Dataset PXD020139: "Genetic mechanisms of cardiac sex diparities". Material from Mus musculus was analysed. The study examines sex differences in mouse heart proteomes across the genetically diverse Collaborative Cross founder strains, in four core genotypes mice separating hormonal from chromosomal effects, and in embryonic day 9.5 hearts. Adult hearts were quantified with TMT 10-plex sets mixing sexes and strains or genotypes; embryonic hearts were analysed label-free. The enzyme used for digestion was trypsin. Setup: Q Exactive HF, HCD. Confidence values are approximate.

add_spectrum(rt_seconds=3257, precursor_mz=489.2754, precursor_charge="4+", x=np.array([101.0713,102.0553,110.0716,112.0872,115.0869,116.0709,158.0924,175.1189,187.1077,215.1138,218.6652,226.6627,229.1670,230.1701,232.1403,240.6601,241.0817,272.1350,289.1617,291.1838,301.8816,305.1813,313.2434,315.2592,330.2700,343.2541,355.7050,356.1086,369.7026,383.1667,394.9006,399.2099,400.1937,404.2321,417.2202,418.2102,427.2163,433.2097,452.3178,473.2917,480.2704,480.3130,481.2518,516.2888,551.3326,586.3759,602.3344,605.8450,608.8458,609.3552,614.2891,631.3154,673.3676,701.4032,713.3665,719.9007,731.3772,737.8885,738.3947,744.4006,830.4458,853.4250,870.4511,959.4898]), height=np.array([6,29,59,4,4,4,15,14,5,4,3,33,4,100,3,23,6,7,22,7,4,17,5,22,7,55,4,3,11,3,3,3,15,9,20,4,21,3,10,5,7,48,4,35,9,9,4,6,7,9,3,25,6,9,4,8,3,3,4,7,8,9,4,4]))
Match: (+229.16)-IHEEDK(+229.16)IDVQGGR (0.99)
Mods: a TMT 6/10/11-plex tag on the N-terminus and a TMT 6/10/11-plex tag on K6
Bond coverage: 12 of 12
From protein: Titin (Ttn, A2ASS6)
Position in protein: 4159-4171
Fragment assignments:
175.1189: y1 +R
232.1403: y2 +G
289.1617: y3 +G
417.2202: y4 +Q
516.2888: y5 +V
631.3154: y6 +D
744.4006: y7 +I
551.3326: y8 2+ +K(+229.16)
608.8458: y9 2+ +D
673.3676: y10 2+ +E
737.8885: y11 2+ +E
343.2541: b1 +(+229.16)-I
480.3130: b2 +H
240.6601: b2 2+
609.3552: b3 +E
305.1813: b3 2+
738.3947: b4 +E
369.7026: b4 2+
853.4250: b5 +D
427.2163: b5 2+
605.8450: b6 2+ +K(+229.16)
404.2321: b6 3+
719.9007: b8 2+ +ID
480.2704: b8 3+
158.0924: y1-NH3
215.1138: y2-NH3
272.1350: y3-NH3
399.2099: y4-H2O
400.1937: y4-NH3
614.2891: y6-NH3
418.2102: b5-H2O 2+
315.2592: a1
452.3178: a2
473.2917: internal-DK(+229.16)
586.3759: internal-DK(+229.16)I
602.3344: internal-EDK(+229.16)
701.4032: internal-DK(+229.16)ID
731.3772: internal-EEDK(+229.16)
101.0713: imm Q
102.0553: imm E
110.0716: imm H
112.0872: imm R-NH3
230.1701: intact tag